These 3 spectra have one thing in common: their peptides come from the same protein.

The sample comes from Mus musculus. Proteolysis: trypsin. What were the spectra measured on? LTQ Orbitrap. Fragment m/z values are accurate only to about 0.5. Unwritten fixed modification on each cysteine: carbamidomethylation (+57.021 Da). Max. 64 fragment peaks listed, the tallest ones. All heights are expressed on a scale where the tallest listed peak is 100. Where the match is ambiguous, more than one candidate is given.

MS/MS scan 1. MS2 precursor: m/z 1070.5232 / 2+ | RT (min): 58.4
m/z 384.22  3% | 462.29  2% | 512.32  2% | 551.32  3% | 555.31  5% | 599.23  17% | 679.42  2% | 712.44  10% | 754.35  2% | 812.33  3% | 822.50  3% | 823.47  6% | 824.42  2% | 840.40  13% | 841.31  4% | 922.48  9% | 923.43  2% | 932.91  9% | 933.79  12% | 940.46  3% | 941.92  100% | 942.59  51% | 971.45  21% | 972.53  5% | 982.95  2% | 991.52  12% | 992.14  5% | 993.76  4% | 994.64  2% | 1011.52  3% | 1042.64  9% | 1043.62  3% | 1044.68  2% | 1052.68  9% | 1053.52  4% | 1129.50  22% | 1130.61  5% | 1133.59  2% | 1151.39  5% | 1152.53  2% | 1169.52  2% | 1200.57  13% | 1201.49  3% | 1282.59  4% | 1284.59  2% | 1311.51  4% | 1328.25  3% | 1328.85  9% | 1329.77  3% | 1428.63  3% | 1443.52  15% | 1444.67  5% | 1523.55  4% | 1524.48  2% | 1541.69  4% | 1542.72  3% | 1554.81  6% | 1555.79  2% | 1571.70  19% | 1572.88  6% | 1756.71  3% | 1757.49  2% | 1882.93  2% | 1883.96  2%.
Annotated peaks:
  384.22 y3
  512.32 y4
  599.23 y5
  712.44 y6
  840.40 y7
  971.45 y8
  1042.64 y9
  1129.50 y10
  1200.57 y11
  1443.52 y13
  1571.70 y14
  1882.93 y17
  941.92 y17(2+)
  991.52 y18(2+)
  812.33 b8
  940.46 b9
  1011.52 b10
  1169.52 b12
  1428.63 b14
  1541.69 b15
  1756.71 b17
  822.50 y7-18
  823.47 y7-17
  1311.51 y12-17
  1554.81 y14-17
  932.91 y17-18(2+)
  551.32 b6-18
  679.42 b7-18
  922.48 b9-18
  1282.59 b13-18
  824.42 y7-17 M+1
  841.31 y7 M+1
  972.53 y8 M+1
  1043.62 y9 M+1
  1130.61 y10 M+1
  1201.49 y11 M+1
  1444.67 y13 M+1
  1542.72 b15 M+1
  1555.79 y14-17 M+1
  1572.88 y14 M+1
  1883.96 y17 M+1
Rank 1: ASVPTIQDQASAMQLSQCAK[Label:13C(6)]
Est. probability: 99%
Alternative assignments: nothing close

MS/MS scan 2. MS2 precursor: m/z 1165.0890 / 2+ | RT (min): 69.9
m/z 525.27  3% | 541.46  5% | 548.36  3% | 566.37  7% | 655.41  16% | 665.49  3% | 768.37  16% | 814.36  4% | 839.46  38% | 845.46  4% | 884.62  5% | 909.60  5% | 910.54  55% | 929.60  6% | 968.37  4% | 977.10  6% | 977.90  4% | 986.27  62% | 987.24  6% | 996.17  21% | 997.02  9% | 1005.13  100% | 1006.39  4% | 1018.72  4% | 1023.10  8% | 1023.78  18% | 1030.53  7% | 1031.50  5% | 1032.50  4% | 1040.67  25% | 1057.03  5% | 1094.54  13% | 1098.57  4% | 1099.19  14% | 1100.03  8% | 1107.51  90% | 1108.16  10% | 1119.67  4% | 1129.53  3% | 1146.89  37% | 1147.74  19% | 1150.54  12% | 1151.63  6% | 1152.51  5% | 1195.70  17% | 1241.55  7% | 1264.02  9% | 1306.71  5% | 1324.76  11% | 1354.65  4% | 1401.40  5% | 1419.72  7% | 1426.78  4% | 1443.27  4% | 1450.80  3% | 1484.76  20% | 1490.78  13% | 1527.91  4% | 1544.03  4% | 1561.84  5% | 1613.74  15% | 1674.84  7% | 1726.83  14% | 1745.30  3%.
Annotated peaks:
  541.46 y4
  655.41 y5
  768.37 y6
  839.46 y7
  910.54 y8
  1023.78 y9
  1094.54 y10
  1195.70 y11
  1324.76 y12
  1484.76 y13
  1613.74 y14
  1726.83 y15
  1005.13 y18(2+)
  1040.67 y19(2+)
  1107.51 y20(2+)
  845.46 b8
  1419.72 b13
  1490.78 b14
  1561.84 b15
  1674.84 b16
  996.17 y18-18(2+)
Rank 1: DK[Label:13C(6)]APGQLECETAIAALNSCLR[Label:13C(6)]
Est. probability: 99%
Alternative assignments: nothing close

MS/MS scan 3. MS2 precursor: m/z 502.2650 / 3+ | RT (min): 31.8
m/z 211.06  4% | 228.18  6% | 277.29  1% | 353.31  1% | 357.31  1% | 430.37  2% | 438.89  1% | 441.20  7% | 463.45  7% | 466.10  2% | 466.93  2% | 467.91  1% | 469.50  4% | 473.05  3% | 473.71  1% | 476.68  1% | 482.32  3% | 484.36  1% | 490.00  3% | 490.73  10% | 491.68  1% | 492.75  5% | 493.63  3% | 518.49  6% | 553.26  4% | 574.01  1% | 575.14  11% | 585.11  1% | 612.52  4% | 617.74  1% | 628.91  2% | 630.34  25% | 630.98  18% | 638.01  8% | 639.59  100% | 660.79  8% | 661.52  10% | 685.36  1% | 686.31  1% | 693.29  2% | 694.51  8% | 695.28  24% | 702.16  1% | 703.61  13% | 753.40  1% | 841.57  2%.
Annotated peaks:
  841.57 y8
  490.00 y9(2+)
  518.49 y10(2+)
  575.14 y11(2+)
  639.59 y12(2+)
  703.61 y13(2+)
  469.50 y13(3+)
  228.18 b2
  441.20 b8(2+)
  630.34 y12-18(2+)
  694.51 y13-18(2+)
  211.06 b2-17
Rank 1: VQELGHGCSALVTK[Label:13C(6)]
Est. probability: 98%
Alternative assignments: nothing close

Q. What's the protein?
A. Talin-1 (Tln1, P26039).